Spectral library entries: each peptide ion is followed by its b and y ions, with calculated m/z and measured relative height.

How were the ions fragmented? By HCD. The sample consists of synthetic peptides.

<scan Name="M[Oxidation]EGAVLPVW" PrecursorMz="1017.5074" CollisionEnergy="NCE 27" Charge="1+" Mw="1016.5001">
<masses>205.0972 277.0853 304.1656 334.1067 401.2183 405.1439 504.2122 514.3024 613.3708 617.2963 714.3491 741.4294 813.4175</masses>
<heights>4 15 5 14 74 57 100 56 1 82 8 1 13</heights>
<ion>"y1" "b2" "y2" "b3" "y3" "b4" "b5" "y4" "y5" "b6" "b7" "y7" "b8"</ion>
</scan>

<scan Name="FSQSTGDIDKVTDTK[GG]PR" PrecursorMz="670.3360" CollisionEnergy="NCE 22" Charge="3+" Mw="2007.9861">
<masses>235.1077 272.1717 308.1823 363.1663 365.6957 416.2196 450.1983 465.7538 514.3096 529.8013 540.2538 551.2460 587.3148 589.7880 615.3573 640.3119 643.8568 697.8253 701.3702 723.2944 729.8810 730.3842 748.3492 780.4048 823.9208 831.4319 836.3785 869.4182 887.9501 930.5003 931.4661 951.4054 1079.5004 1178.5688 1279.6165</masses>
<heights>17 9 1 5 2 4 6 2 2 3 1 2 4 7 8 5 8 4 6 2 38 33 1 36 100 18 2 7 50 4 34 3 3 3 1</heights>
<ion>"b2" "y2" "y4²⁺" "b3" "y5²⁺" "y6²⁺" "b4" "y7²⁺" "y3" "y8²⁺" "b10²⁺" "b5" "y9²⁺" "b11²⁺" "y4" "b12²⁺" "y10²⁺" "b13²⁺" "y11²⁺" "b7" "y12²⁺" "y5" "b14²⁺" "y13²⁺" "y14²⁺" "y6" "b8" "b15²⁺" "y15²⁺" "y7" "y16²⁺" "b9" "b10" "b11" "b12"</ion>
</scan>

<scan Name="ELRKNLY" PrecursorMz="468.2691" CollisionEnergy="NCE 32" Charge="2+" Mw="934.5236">
<masses>182.0812 243.1339 295.1652 321.1901 377.7321 399.2350 403.7478 527.3300 641.3729 693.4042 754.4570 806.4883</masses>
<heights>79 9 24 54 55 14 33 39 100 23 34 4</heights>
<ion>"y1" "b2" "y2" "b5²⁺" "b6²⁺" "b3" "y6²⁺" "b4" "b5" "y5" "b6" "y6"</ion>
</scan>